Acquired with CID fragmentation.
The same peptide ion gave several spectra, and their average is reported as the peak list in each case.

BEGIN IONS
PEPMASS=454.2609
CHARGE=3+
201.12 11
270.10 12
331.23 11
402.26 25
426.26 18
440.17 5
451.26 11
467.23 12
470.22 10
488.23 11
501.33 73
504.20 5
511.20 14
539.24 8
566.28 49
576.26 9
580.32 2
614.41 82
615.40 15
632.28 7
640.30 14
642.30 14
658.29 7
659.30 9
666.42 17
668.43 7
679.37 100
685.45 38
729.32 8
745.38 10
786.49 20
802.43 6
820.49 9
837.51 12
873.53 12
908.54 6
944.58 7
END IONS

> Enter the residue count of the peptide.
Peptide length = 14 residues.

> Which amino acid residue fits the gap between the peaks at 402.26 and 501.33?
A difference of 99.07 is observed; it matches valine (V), residue mass 99.07.

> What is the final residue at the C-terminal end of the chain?
Lysine, written K.

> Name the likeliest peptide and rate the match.
1) SLESASTAIVAALK: 99%

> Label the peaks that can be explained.
614.41 -> y6; 501.33 -> y5; 685.45 -> y7; 402.26 -> y4; 786.49 -> y8; 873.53 -> y9; 488.23 -> b5; 331.23 -> y3; 201.12 -> b2; 470.22 -> b5-H2O; 729.32 -> b8-H2O; 668.43 -> y7-NH3